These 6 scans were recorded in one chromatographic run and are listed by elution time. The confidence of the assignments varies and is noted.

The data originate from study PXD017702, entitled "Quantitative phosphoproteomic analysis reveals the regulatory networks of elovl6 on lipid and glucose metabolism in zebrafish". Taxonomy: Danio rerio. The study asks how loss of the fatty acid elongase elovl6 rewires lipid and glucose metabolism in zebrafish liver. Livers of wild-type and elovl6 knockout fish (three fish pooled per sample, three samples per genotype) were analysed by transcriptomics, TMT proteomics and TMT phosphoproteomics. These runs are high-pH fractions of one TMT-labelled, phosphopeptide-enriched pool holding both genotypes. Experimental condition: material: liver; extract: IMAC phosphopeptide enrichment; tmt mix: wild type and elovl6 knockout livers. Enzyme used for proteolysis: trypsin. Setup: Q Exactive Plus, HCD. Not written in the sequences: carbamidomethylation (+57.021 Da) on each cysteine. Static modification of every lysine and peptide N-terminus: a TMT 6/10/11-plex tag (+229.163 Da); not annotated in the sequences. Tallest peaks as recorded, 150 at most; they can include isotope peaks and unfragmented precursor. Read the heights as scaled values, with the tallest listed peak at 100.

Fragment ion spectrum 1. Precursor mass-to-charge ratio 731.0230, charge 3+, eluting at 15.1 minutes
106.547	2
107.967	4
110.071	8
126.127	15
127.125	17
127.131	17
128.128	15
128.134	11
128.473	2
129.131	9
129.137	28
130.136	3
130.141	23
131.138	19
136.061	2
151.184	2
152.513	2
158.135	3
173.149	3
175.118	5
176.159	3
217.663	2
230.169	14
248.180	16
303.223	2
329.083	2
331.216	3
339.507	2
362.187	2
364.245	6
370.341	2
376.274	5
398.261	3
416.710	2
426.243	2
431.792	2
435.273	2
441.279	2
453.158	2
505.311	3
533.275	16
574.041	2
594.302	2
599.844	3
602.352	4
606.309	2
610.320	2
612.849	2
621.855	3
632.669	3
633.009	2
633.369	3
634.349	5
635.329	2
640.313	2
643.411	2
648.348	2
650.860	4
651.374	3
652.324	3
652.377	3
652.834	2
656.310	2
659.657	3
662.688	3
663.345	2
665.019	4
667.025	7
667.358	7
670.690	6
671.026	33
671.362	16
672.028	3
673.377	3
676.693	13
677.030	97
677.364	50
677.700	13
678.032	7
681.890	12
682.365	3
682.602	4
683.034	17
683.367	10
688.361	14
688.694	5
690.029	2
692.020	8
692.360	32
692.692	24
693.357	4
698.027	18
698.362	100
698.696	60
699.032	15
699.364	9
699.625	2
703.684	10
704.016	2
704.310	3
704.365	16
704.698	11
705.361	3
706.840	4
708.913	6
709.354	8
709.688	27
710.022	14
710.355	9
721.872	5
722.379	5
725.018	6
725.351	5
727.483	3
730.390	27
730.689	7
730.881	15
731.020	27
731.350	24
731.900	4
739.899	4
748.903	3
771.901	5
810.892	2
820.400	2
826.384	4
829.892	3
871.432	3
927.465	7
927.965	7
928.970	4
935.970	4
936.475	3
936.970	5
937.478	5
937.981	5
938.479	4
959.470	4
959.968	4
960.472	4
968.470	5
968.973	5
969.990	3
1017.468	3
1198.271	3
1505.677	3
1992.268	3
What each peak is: y1 +K = 376.27, y2 +E = 505.31, y3 2+ +K = 431.79, y6 2+ +EEM[+15.9949] = 634.35, y9 2+ +HSS[+79.9663] = 829.89, b1 +T = 331.22, b3 +SD = 533.28, y6-CH4SO 2+ = 602.35, b4-H2O = 652.32, b6-H3PO4 = 826.38, a1 = 303.22, precursor-H3PO4 3+ = 698.36, precursor-CH4SO 3+ = 709.69, precursor-H2O 3+ = 725.02, precursor 3+ = 731.02, Imm-H = 110.07, intact tag = 230.17, reporter = 126.13, reporter = 127.13, reporter = 127.13, reporter = 128.13, reporter = 128.13, reporter = 129.13, reporter = 129.14, reporter = 130.14, reporter = 130.14, reporter = 131.14, precursor-H3PO4 3+ M+1 = 698.70, precursor-H3PO4 3+ M+2 = 699.03, precursor-H3PO4 3+ M+3 = 699.36, precursor-CH4SO 3+ M+1 = 710.02, precursor-CH4SO 3+ M+2 = 710.36, precursor-H2O 3+ M+1 = 725.35, precursor 3+ M+1 = 731.35
Matches:
1. TSDHSS[+79.9663]EEM[+15.9949]KEK | possible
2. TSDHS[+79.9663]SEEM[+15.9949]KEK | possible
Same sequence; the site is what is uncertain.
Protein match: HERV-H LTR-associating 2b, tandem duplicate 2 (hhla2b.2, A0ACD6B705)

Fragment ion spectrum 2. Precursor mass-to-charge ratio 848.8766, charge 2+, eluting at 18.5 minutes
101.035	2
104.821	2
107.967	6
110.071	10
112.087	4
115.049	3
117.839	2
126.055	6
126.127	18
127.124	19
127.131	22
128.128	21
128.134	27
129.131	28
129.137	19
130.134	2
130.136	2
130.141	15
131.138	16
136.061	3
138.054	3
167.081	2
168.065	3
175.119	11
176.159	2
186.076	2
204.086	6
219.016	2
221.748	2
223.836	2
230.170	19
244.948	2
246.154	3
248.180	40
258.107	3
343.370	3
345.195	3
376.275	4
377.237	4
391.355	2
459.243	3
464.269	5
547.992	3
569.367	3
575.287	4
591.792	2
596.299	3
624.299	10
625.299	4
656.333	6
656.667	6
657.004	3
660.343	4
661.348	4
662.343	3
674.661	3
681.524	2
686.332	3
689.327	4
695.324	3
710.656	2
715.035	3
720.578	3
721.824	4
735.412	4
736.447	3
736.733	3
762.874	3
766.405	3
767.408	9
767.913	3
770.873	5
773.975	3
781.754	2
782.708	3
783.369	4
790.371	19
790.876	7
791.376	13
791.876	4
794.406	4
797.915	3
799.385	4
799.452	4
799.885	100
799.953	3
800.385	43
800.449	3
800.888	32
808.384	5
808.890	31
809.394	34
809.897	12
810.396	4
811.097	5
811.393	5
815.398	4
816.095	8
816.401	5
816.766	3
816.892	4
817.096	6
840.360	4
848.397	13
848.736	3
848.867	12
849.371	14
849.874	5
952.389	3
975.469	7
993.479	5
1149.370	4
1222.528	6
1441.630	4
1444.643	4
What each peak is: y1 +R = 175.12, y2 +A = 246.15, y5 +NQS = 575.29, y7 +PH = 809.39, b1 +F = 377.24, b2 +S = 464.27, b3 +C = 624.30, y6-NH3 = 695.32, y9-H3PO4 = 975.47, y11-H3PO4 = 1222.53, b5-H3PO4 = 790.37, a3 = 596.30, precursor-H3PO4 2+ = 799.89, precursor-NH3 2+ = 840.36, Imm-H = 110.07, Imm-R-NH3 = 112.09, intact tag = 230.17, reporter = 126.13, reporter = 127.12, reporter = 127.13, reporter = 128.13, reporter = 128.13, reporter = 129.13, reporter = 129.14, reporter = 130.13, reporter = 130.14, reporter = 130.14, reporter = 131.14, b3 M+1 = 625.30, b5-H3PO4 M+1 = 791.38, precursor-H3PO4 2+ M+1 = 800.39, precursor-H3PO4 2+ M+2 = 800.89, y7 M+1 = 810.40
Matches:
1. FSCPS[+79.9663]PHNQSAR | confident
Modifications: phosphorylation on S5 | Molecular formula: C65[13C]4H107N21[15N]O24PS | Monoisotopic mass: 1695.7391 Da | Intensity explained: 57% | Protein match: Poly(A) RNA polymerase GLD2 (tent2, Q503I9) | Stretches of unproven order: P4-S5, P6-H7, N8-S10

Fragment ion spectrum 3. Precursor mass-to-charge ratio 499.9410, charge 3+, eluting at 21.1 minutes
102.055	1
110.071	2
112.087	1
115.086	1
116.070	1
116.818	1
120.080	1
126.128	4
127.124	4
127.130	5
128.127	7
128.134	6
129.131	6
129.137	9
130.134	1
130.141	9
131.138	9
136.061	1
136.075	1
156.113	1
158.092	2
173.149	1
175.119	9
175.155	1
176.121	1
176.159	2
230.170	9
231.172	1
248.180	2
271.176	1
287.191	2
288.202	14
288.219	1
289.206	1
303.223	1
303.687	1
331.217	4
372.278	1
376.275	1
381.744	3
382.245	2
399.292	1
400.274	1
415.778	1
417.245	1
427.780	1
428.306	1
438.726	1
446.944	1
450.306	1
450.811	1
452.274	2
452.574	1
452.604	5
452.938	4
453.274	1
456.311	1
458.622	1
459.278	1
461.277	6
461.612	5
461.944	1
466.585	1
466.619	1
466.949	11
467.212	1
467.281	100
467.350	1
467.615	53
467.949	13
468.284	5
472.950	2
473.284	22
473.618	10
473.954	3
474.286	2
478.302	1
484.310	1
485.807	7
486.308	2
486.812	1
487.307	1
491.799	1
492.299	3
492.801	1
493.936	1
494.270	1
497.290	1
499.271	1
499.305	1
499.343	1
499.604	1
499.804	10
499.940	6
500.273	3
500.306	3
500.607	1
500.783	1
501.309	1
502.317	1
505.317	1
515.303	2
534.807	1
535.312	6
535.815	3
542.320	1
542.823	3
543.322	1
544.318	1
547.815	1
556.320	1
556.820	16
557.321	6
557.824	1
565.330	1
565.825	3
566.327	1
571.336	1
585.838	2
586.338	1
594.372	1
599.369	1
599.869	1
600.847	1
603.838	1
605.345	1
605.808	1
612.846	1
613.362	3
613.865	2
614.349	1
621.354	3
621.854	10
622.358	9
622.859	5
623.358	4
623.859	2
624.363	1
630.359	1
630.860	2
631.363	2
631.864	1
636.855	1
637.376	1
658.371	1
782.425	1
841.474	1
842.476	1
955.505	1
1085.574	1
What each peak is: y1 +R = 175.12, y2 +L = 288.20, y3 +E = 417.25, y5 2+ +KE = 452.27, b1 +T = 331.22, b6 2+ = 605.81, y1-NH3 = 158.09, y2-NH3 = 271.18, y7-H3PO4 2+ = 535.31, b3-H3PO4 = 497.29, b4-H3PO4 2+ = 427.78, b5-H3PO4 2+ = 492.30, b6-H3PO4 2+ = 556.82, b7-H3PO4 2+ = 613.36, a1 = 303.22, a2 = 400.27, precursor-H3PO4 3+ = 467.28, precursor-H2O 3+ = 493.94, precursor 3+ = 499.94, KE internal = 487.31, Imm-E = 102.06, Imm-R-NH3 = 112.09, intact tag = 230.17, reporter = 126.13, reporter = 127.12, reporter = 127.13, reporter = 128.13, reporter = 128.13, reporter = 129.13, reporter = 129.14, reporter = 130.13, reporter = 130.14, reporter = 131.14, y1 M+1 = 176.12, intact tag M+1 = 231.17, y2 M+1 = 289.21, precursor-H3PO4 3+ M+1 = 467.62, precursor-H3PO4 3+ M+2 = 467.95, precursor-H3PO4 3+ M+3 = 468.28, b5-H3PO4 2+ M+1 = 492.80, precursor-H2O 3+ M+1 = 494.27, precursor 3+ M+1 = 500.27, precursor 3+ M+2 = 500.61, y7-H3PO4 2+ M+1 = 535.82, b6-H3PO4 2+ M+1 = 557.32, b6-H3PO4 2+ M+2 = 557.82, b7-H3PO4 2+ M+1 = 613.87
Matches:
1. TPS[+79.9663]KEELR | probable
2. T[+79.9663]PSKEELR | unlikely
Same sequence; the site is what is uncertain.
Modifications: phosphorylation on S3 | Molecular formula: C56[13C]8H111N14[15N]2O22P | Monoisotopic mass: 1496.8006 Da | Intensity explained: 62% | Protein match: Syndetin isoform X1 (vps50, A0A8M6Z2H2) | Stretches of unproven order: P2-S3, K4-E5

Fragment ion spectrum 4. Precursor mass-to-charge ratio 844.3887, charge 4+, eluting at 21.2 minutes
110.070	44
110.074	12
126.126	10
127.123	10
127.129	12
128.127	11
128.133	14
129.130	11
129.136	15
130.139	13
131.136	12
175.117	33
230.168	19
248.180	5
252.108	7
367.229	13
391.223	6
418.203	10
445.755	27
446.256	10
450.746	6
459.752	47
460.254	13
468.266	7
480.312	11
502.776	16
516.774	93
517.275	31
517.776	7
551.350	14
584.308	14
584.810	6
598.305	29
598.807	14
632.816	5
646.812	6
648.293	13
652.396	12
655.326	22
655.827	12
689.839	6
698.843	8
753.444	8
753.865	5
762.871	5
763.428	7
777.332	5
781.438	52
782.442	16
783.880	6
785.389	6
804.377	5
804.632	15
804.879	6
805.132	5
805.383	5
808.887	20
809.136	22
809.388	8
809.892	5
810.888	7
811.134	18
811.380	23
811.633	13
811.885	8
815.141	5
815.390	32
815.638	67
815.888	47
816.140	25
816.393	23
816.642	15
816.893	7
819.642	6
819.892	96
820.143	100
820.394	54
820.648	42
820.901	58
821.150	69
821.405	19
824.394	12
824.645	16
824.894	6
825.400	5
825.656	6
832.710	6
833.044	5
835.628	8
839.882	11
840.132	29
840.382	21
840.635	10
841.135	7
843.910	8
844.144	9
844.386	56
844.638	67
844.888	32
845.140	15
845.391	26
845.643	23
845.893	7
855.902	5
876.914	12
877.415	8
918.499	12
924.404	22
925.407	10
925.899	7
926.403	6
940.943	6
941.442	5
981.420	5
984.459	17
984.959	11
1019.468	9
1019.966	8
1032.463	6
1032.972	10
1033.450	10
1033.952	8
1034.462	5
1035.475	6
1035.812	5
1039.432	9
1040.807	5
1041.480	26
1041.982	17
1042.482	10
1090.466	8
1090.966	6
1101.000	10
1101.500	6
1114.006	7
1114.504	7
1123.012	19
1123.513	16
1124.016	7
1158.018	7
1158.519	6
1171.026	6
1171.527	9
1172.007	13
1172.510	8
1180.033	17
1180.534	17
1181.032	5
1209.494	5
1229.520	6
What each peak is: y1 +R = 175.12, y3 +QD = 418.20, y5 +TE = 648.29, y6 +E = 777.33, y7 +F = 924.40, y8 +D = 1039.43, y15 2+ = 1033.45, y16 2+ +N = 1090.47, y17 2+ +Y = 1172.01, b1 +H = 367.23, b2 +L = 480.31, b3 +A = 551.35, b4 +T = 652.40, b5 +E = 781.44, b5 2+ = 391.22, b6 +H = 918.50, b6 2+ = 459.75, b7 2+ +N = 516.77, b8 2+ +Y = 598.31, b9 2+ +N = 655.33, b10 2+ +S = 698.84, b11 2+ +Q = 762.87, b13 2+ +GE = 855.90, y10-H3PO4 = 1209.49, y11-H3PO4 2+ = 783.88, y13-H3PO4 2+ = 876.91, y14-H3PO4 2+ = 940.94, y14-NH3 2+ = 981.42, y15-H3PO4 2+ = 984.46, y16-H3PO4 2+ = 1041.48, y17-H3PO4 2+ = 1123.01, y18-H3PO4 2+ = 1180.03, b5-H2O = 763.43, b6-H2O 2+ = 450.75, b9-NH3 2+ = 646.81, b10-H2O 2+ = 689.84, b11-H2O 2+ = 753.87, a5 = 753.44, precursor-H3PO4 4+ = 819.89, precursor-H2O 4+ = 839.88, precursor-NH3 4+ = 840.13, precursor 4+ = 844.39, HN internal = 252.11, Imm-H = 110.07, intact tag = 230.17, reporter = 126.13, reporter = 127.12, reporter = 127.13, reporter = 128.13, reporter = 128.13, reporter = 129.13, reporter = 129.14, reporter = 130.14, reporter = 131.14, b6 2+ M+1 = 460.25, b7 2+ M+1 = 517.28, b7 2+ M+2 = 517.78, b8 2+ M+1 = 598.81, b9 2+ M+1 = 655.83, b5 M+1 = 782.44, precursor-H3PO4 4+ M+1 = 820.14, precursor-H3PO4 4+ M+2 = 820.39, precursor-H3PO4 4+ M+3 = 820.65, precursor-NH3 4+ M+1 = 840.38, precursor-NH3 4+ M+2 = 840.64, precursor 4+ M+1 = 844.64, precursor 4+ M+2 = 844.89, precursor 4+ M+3 = 845.14, y13-H3PO4 2+ M+1 = 877.42, y7 M+1 = 925.41, y7 M+2 = 926.40, y14-H3PO4 2+ M+1 = 941.44, y15-H3PO4 2+ M+1 = 984.96, y15 2+ M+1 = 1033.95, y15 2+ M+2 = 1034.46, y16-H3PO4 2+ M+1 = 1041.98, y16-H3PO4 2+ M+2 = 1042.48, y16 2+ M+1 = 1090.97, y17-H3PO4 2+ M+1 = 1123.51, y17-H3PO4 2+ M+2 = 1124.02, y17 2+ M+1 = 1172.51, y18-H3PO4 2+ M+1 = 1180.53, y18-H3PO4 2+ M+2 = 1181.03
Matches:
1. HLATEHNYNSQGEKTS[+79.9663]DFETEQDR | likely
2. HLATEHNYNSQGEKT[+79.9663]SDFETEQDR | unlikely
Same sequence; the site is what is uncertain.
Protein match: Pleckstrin homology domain-containing family A member 6 isoform X12 (plekha6, A0AC58GST4)

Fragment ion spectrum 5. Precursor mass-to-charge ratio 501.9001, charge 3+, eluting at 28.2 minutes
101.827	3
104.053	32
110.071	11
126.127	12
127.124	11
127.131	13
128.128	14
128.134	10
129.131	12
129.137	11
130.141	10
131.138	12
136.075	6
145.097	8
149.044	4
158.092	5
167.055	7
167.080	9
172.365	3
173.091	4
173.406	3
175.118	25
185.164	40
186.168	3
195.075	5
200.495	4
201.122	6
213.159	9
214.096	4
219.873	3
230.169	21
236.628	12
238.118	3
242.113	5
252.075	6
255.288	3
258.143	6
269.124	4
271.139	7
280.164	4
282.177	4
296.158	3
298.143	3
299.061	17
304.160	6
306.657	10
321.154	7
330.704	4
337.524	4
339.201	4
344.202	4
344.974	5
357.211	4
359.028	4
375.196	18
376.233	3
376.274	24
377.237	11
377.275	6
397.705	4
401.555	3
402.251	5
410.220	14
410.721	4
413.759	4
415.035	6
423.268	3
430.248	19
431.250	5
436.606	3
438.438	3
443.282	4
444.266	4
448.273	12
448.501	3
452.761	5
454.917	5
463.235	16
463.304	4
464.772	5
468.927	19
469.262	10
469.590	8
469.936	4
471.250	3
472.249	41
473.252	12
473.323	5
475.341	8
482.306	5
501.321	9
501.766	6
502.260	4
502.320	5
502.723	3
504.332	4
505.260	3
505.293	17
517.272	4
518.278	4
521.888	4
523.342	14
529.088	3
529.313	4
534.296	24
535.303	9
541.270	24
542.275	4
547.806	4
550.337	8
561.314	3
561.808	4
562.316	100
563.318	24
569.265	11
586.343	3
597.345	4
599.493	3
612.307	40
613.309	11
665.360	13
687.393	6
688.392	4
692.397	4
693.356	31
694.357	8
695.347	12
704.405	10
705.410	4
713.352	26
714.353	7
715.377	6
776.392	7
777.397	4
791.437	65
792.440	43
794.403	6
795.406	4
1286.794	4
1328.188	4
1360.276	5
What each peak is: y1 +R = 175.12, y2 +E = 304.16, y3 +A = 375.20, y4 +P = 472.25, y4 2+ = 236.63, b1 +F = 377.24, b2 +A = 448.27, b3 +G = 505.29, b4 +G = 562.32, b5 +M = 693.36, b6 +T = 794.40, y1-NH3 = 158.09, y5-H3PO4 = 541.27, y5-H3PO4 2+ = 271.14, y6-H3PO4 = 612.31, y6-H3PO4 2+ = 306.66, y7-H3PO4 = 713.35, b6-H2O = 776.39, a5 = 665.36, TA-CO internal = 145.10, TA internal = 173.09, Imm-M = 104.05, intact tag = 230.17, reporter = 126.13, reporter = 127.12, reporter = 127.13, reporter = 128.13, reporter = 128.13, reporter = 129.13, reporter = 129.14, reporter = 130.14, reporter = 131.14, y4 M+1 = 473.25, y5-H3PO4 M+1 = 542.28, b4 M+1 = 563.32, y6-H3PO4 M+1 = 613.31, b5 M+1 = 694.36, y7-H3PO4 M+1 = 714.35, b6-H2O M+1 = 777.40, b6 M+1 = 795.41
Matches:
1. FAGGMTAS[+79.9663]PAER | confident
Modifications: phosphorylation on S8 | Molecular formula: C58[13C]4H100N16[15N]O22PS | Monoisotopic mass: 1502.6792 Da | Intensity explained: 47% | Protein match: POC1 centriolar protein homolog B (poc1b, A2CEH0) | Stretches of unproven order: A7-S8

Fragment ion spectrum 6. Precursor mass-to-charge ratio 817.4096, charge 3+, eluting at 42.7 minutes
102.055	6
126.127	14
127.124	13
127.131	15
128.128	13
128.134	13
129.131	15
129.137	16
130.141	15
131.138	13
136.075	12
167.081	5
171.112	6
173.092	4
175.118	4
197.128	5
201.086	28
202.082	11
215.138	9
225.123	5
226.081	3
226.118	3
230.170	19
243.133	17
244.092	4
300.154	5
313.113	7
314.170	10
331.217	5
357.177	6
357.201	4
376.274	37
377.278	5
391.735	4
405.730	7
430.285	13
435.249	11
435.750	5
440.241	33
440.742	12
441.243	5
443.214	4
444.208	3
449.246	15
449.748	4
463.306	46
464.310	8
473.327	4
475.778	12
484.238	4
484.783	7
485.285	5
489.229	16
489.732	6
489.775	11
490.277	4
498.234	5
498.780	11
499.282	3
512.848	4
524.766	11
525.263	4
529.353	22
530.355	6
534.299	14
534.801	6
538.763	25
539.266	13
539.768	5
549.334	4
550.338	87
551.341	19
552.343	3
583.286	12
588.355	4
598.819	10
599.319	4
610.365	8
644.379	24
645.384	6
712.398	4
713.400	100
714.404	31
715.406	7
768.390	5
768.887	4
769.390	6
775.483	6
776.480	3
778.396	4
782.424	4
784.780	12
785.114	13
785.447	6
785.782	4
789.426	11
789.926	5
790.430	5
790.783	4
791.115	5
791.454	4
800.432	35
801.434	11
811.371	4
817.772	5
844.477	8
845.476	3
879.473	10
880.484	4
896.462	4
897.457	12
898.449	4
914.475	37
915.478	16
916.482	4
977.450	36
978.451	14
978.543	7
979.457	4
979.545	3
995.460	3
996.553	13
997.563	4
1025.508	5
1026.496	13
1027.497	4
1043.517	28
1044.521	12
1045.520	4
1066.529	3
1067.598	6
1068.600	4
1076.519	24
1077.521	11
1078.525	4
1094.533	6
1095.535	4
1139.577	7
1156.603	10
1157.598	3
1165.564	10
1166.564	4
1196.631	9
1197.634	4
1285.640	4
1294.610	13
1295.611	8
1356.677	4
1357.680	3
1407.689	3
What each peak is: y1 +K = 376.27, y2 +S = 463.31, y3 +S = 550.34, y4 +Y = 713.40, y4 2+ = 357.20, y5 +S = 800.43, y6 +N = 914.48, y7 +E = 1043.52, y8 +L = 1156.60, y9 +E = 1285.64, y10 +A = 1356.68, b1 +T = 331.22, b2 +V = 430.29, b3 +V = 529.35, b4 +D = 644.38, b5 +S[+79.9663] = 811.37, b7 +PS = 995.46, b8 +V = 1094.53, b9 +A = 1165.56, b10 +E = 1294.61, b11 +L = 1407.69, y5-H2O = 782.42, y6-H2O = 896.46, y7-H2O = 1025.51, y7-NH3 = 1026.50, y8-NH3 = 1139.58, b7-H2O = 977.45, b8-H3PO4 = 996.55, b8-H2O = 1076.52, b9-H3PO4 = 1067.60, b10-H3PO4 = 1196.63, a8 = 1066.53, VA internal = 171.11, AE-CO internal = 173.09, AE internal = 201.09, NS internal = 202.08, EL-CO internal = 215.14, EL-H2O internal = 225.12, EN-H2O internal = 226.08, EL internal = 243.13, EN internal = 244.09, VAE internal = 300.15, VVD internal = 314.17, LEN internal = 357.18, AELE internal = 443.21, LENS internal = 444.21, PSVAE internal = 484.24, Imm-E = 102.06, Imm-Y = 136.08, intact tag = 230.17, reporter = 126.13, reporter = 127.12, reporter = 127.13, reporter = 128.13, reporter = 128.13, reporter = 129.13, reporter = 129.14, reporter = 130.14, reporter = 131.14, y1 M+1 = 377.28, y2 M+1 = 464.31, b3 M+1 = 530.36, y3 M+1 = 551.34, y3 M+2 = 552.34, b4 M+1 = 645.38, y4 M+1 = 714.40, y4 M+2 = 715.41, y5 M+1 = 801.43, y6 M+1 = 915.48, y6 M+2 = 916.48, b7-H2O M+1 = 978.45, b7-H2O M+2 = 979.46, b8-H3PO4 M+1 = 997.56, y7-NH3 M+1 = 1027.50, y7 M+1 = 1044.52, y7 M+2 = 1045.52, b9-H3PO4 M+1 = 1068.60, b8-H2O M+1 = 1077.52, b8-H2O M+2 = 1078.53, b8 M+1 = 1095.54, y8 M+1 = 1157.60, b9 M+1 = 1166.56, b10-H3PO4 M+1 = 1197.63, b10 M+1 = 1295.61, y10 M+1 = 1357.68
Matches:
1. TVVDS[+79.9663]PSVAELENSYSSK | confident
Modifications: phosphorylation on S5 | Molecular formula: C97[13C]8H171N22[15N]2O40P | Monoisotopic mass: 2449.2031 Da | Intensity explained: 70% | Protein match: Cyclin-dependent kinase 12 (cdk12, F1R6Y1) | Stretches of unproven order: P6-S7